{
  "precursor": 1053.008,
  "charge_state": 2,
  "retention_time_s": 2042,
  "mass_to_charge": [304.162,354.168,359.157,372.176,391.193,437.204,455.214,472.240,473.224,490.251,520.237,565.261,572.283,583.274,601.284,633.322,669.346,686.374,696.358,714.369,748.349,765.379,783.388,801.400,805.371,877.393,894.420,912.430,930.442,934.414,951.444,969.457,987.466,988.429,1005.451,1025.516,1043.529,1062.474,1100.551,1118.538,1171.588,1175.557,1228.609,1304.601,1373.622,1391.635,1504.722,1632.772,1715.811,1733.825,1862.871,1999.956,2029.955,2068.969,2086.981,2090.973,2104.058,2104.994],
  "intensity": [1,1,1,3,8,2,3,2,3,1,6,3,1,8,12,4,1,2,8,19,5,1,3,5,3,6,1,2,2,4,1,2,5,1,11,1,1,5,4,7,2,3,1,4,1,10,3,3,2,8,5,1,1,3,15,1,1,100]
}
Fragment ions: {"2104.994": "precursor", "714.369": "b(6)", "601.284": "b(5)", "1005.451": "y(8)", "1391.635": "y(11)", "583.274": "b(5)-H2O", "391.193": "y(3)", "696.358": "b(6)-H2O", "1733.825": "y(14)", "1118.538": "y(9)", "877.393": "y(7)", "520.237": "y(4)", "748.349": "y(6)", "801.400": "b(7)", "1862.871": "y(15)", "987.466": "b(8)", "633.322": "y(5)", "1100.551": "b(9)", "1304.601": "y(10)", "455.214": "b(4)-H2O", "473.224": "b(4)", "1632.772": "y(13)", "783.388": "b(7)-H2O", "1504.722": "y(12)", "372.176": "b(3)", "686.374": "a(6)", "472.240": "internal LETQ", "1715.811": "y(14)-H2O", "969.457": "b(8)-H2O", "304.162": "y(2)", "359.157": "internal ETQ", "1228.609": "b(10)", "354.168": "b(3)-H2O", "988.429": "y(8)-NH3", "1373.622": "y(11)-H2O"}
Likeliest peptide: ELETQISE(cam)LQEDLESER, 0.50; ELETQISELQE(cam)DLESER, 0.15; ELETQISELQED(cam)LESER, 0.05
The doubt is over which residue is modified.
Observed mass: 2104.001 Da

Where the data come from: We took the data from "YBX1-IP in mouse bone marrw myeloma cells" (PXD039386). Organism: Mus musculus. Sample conditions: material: bone marrow myeloma cells; treatment: immunoprecipitation with anti-YBX1 antibody; extract: YBX1 immunoprecipitate, in-gel trypsin digest. Digestion: trypsin. The measurements used Q Exactive HF as the mass spectrometer and CID for fragmentation.